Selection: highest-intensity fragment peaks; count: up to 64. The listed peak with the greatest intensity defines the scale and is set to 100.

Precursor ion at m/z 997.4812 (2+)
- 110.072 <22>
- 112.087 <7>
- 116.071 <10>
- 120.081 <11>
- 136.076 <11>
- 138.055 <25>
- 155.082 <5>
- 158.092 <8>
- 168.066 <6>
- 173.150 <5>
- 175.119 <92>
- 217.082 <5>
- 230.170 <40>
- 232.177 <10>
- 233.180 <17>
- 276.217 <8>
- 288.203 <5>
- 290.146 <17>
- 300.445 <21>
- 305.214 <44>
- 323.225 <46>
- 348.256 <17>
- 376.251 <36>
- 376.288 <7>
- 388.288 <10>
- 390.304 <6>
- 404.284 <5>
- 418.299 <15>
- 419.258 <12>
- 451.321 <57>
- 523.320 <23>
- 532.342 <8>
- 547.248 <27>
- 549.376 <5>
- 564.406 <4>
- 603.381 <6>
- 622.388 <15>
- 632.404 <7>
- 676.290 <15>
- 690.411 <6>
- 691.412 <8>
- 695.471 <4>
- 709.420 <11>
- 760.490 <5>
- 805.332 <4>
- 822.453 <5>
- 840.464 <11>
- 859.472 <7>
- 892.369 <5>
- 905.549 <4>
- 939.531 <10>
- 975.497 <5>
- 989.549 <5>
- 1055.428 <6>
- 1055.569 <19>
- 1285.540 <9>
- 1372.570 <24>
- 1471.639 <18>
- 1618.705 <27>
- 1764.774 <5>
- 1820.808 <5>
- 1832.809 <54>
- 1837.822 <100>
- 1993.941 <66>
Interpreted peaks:
* 175.12 = y1
* 290.15 = y2
* 547.25 = y5
* 676.29 = y6
* 805.33 = y7
* 892.37 = y8
* 1055.43 = y9
* 1285.54 = y11
* 1372.57 = y12
* 1471.64 = y13
* 1618.71 = y14
* 376.25 = b1
* 523.32 = b2
* 622.39 = b3
* 709.42 = b4
* 840.46 = b5
* 939.53 = b6
* 158.09 = y1-NH3
* 691.41 = b4-H2O
* 822.45 = b5-H2O
* 348.26 = a1
* 1993.94 = precursor
* 112.09 = imm R-NH3
* 120.08 = imm F
* 136.08 = imm Y
* 305.21 = intact tag
Proposed sequence: [+304.2071]-AFVSMVYSEEGAEDR (confidence 99%)
Formula: C80[13C]7H133N19[15N]2O30S
Calculated mass: 1992.9423 Da
Matched intensity: 47%
Backbone bonds with an ion: 12 of 14
From protein: Structural maintenance of chromosomes protein 1A (SMC1A, Q14683)
Location: 78-92
Protein's organism: Homo sapiens
Measured neutral mass: 1992.948 Da
Residues the ladder does not order: G11-E13

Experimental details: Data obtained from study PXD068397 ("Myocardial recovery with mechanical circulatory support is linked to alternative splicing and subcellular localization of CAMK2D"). Derived from Homo sapiens. Digestion enzyme: trypsin. The instrument in this experiment was Q Exactive HF-X. Processing: isotope clusters collapsed and converted to charge 1; other peaks left as measured.